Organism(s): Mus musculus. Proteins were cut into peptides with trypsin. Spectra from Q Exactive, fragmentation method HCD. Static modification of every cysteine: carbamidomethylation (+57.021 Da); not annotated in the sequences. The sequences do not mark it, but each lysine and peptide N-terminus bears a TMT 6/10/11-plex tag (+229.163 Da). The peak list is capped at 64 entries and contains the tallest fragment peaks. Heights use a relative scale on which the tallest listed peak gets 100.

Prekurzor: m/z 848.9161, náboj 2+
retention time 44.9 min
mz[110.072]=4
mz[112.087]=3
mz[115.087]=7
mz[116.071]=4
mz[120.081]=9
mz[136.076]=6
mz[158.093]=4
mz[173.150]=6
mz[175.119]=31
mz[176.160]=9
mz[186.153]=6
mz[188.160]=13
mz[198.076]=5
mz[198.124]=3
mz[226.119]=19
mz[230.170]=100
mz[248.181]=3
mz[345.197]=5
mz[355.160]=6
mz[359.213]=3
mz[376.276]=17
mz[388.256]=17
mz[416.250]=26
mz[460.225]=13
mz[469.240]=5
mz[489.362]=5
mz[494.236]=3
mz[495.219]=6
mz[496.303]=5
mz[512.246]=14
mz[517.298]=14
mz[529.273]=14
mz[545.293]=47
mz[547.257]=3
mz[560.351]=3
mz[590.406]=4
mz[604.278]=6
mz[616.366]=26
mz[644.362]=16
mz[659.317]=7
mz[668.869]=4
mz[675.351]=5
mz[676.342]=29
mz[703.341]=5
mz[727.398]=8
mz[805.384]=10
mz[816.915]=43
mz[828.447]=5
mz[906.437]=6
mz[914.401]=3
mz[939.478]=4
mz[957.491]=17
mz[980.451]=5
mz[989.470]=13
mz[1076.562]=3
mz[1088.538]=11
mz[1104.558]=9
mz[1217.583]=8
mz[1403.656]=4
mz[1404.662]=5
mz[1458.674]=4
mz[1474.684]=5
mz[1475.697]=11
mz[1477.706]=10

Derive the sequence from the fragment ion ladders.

Given a precursor m/z of 848.9161 and a charge of 2+, the neutral mass equals 1695.818 Da.

y-ion ladder, read starting at the C-terminus, from H2O plus a proton (19.018):
y1 175.119: +156.101 = R
y 529.273: +354.154 = a gap (residues unknown)
y 676.342: +147.069 = F
y 805.384: +129.042 = E
y 906.437: +101.053 = T
Last y -> MH+ (whole peptide): 790.39 = a gap (residues unknown)

b series (read from the N-terminus; start 1.007, a proton):
b1 416.250: +415.243 = W with the terminal +229.16
b2 545.293: +129.043 = E
b3 644.362: +99.069 = V

b 644.362 plus y 906.437 differs from the neutral mass plus two protons by 147.03 = M(+15.99)

The steps fix WEVM(+15.99)TEF{354.154}R, where a mass stands for residues that they leave open.

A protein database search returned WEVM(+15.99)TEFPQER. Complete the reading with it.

PQE weighs 354.154, for the gap of 354.154.
The peptide's calculated mass is 1695.813 Da.

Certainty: 0.99
Annotated peaks: tag ion 230.17, b2 545.29, parent-CH4SO 2+ 816.92, y1 175.12, y5 676.34, b1 416.25, a3 616.37, a1 388.26, b6-CH4SO 957.49, b3 644.36, y4 529.27, a2 517.30, y4-NH3 512.25, y8-CH4SO 989.47, y9-CH4SO 1088.54, y6 805.38, immonium F 120.08, b7-CH4SO 1104.56, b4-CH4SO 727.40, y10-CH4SO 1217.58, y5-NH3 659.32, int. PQE 355.16, y7 906.44, b5-CH4SO 828.45, y1-NH3 158.09, immonium R-NH3 112.09